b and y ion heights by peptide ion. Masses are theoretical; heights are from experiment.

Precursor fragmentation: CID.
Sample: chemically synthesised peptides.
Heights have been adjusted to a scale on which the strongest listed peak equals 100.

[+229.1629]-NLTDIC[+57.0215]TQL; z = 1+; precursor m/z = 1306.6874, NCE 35
457.297(8) "b2"
558.345(11) "b3"
673.372(100) "b4"
786.456(56) "b5"
946.487(41) "b6"
963.482(2) "y8"
1047.534(25) "b7"
1175.593(63) "b8"

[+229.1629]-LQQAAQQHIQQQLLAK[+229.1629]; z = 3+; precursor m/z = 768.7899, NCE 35
343.254(5) "b1"
376.276(37) "y1"
447.313(48) "y2"
471.313(5) "b2"
560.397(73) "y3"
567.815(100) "b8++"
585.874(3) "y8++"
599.371(7) "b3"
624.357(42) "b9++"
654.404(17) "y9++"
670.409(8) "b4"
673.481(43) "y4"
688.386(70) "b10++"
718.433(5) "y10++"
741.446(22) "b5"
752.415(53) "b11++"
801.540(27) "y5"
816.444(45) "b12++"
817.981(5) "y12++"
853.499(3) "y13++"
869.504(15) "b6"
872.986(92) "b13++"
917.528(3) "y14++"
929.598(83) "y6"
965.047(22) "b15++"
981.558(5) "y15++"
997.563(38) "b7"
1057.657(57) "y7"
1134.622(13) "b8"
1170.741(17) "y8"
1247.706(10) "b9"
1307.800(3) "y9"
1375.764(2) "b10"

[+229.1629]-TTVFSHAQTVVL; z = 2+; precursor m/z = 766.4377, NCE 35
487.269(2) "b7++"
551.298(15) "b8++"
559.345(2) "y5"
601.332(2) "y11++"
601.822(22) "b9++"
630.382(3) "y6"
651.356(50) "b10++"
678.402(3) "b4"
700.890(100) "b11++"
902.493(3) "b6"
973.530(2) "b7"
1101.589(2) "b8"

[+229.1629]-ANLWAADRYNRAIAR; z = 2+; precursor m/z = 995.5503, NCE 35
430.277(1) "y4"
528.334(1) "b3"
586.378(1) "y5"
714.414(1) "b4"
785.451(2) "b5"
845.450(1) "y14++"
856.488(2) "b6"
863.485(6) "y7"
872.976(4) "b13++"
908.494(100) "b14++"
971.515(23) "b7"
1019.586(13) "y8"
1404.722(2) "b10"
1815.982(1) "b14"

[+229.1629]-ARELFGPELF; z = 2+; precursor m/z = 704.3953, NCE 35
279.170(2) "y2"
423.755(2) "b5++"
452.266(4) "b6++"
457.308(2) "b2"
500.793(11) "b7++"
505.266(2) "y4"
562.287(2) "y5"
565.314(100) "b8++"
586.351(4) "b3"
621.856(46) "b9++"
846.503(7) "b5"
903.525(6) "b6"
1107.583(1) "y9"
1129.620(7) "b8"
1242.704(1) "b9"

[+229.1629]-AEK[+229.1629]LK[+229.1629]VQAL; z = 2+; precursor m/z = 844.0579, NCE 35
301.207(2) "b1"
430.250(5) "b2"
629.437(51) "y7++"
678.963(29) "b6++"
693.958(7) "y8++"
742.992(100) "b7++"
778.511(42) "b8++"
787.508(52) "b3"
900.592(15) "b4"
1257.850(9) "b5"
1356.918(3) "b6"
1386.908(3) "y8"

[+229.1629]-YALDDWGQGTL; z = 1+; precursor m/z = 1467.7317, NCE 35
464.271(7) "b2"
577.355(9) "b3"
692.382(45) "b4"
807.409(100) "b5"
993.488(29) "b6"
1050.509(17) "b7"
1075.505(2) "y10"
1178.568(43) "b8"
1235.589(17) "b9"
1336.637(28) "b10"

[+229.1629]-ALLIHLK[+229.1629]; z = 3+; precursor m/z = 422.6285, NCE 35
313.713(81) "y3++"
370.255(4) "y4++"
376.276(65) "y1"
389.263(87) "b5++"
414.291(4) "b2"
445.805(17) "b6++"
489.360(100) "y2"
527.375(30) "b3"
626.419(14) "y3"
640.460(86) "b4"
777.518(2) "b5"

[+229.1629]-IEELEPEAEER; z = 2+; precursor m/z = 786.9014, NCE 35
304.162(23) "y2"
343.254(13) "b1"
433.204(1) "y3"
472.297(20) "b2"
486.735(1) "y8++"
504.241(25) "y4"
601.339(32) "b3"
633.284(1) "y5"
714.424(28) "b4"
730.337(75) "y6"
843.466(100) "b5"
859.379(11) "y7"
940.519(3) "b6"
972.463(17) "y8"
1069.562(28) "b7"
1101.506(17) "y9"
1140.599(8) "b8"
1230.548(26) "y10"
1269.641(27) "b9"
1398.684(13) "b10"

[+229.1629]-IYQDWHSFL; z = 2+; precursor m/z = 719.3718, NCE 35
279.170(1) "y2"
343.254(3) "b1"
503.261(10) "y4"
506.318(3) "b2"
536.774(65) "b6++"
580.290(75) "b7++"
634.376(4) "b3"
653.825(28) "b8++"
689.341(33) "y5"
749.403(100) "b4"
804.367(1) "y6"
935.482(46) "b5"
1072.541(11) "b6"
1095.489(2) "y8"

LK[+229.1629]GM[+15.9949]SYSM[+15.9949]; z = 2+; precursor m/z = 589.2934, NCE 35
166.053(3) "y1"
253.085(53) "y2"
338.207(3) "b4++"
381.723(2) "b5++"
416.149(22) "y3"
463.254(15) "b6++"
471.349(54) "b2"
503.181(16) "y4"
506.770(46) "b7++"
528.371(8) "b3"
532.751(13) "y7++"
650.216(3) "y5"
675.406(27) "b4"
707.237(40) "y6"
762.438(27) "b5"
925.501(100) "b6"
1012.534(42) "b7"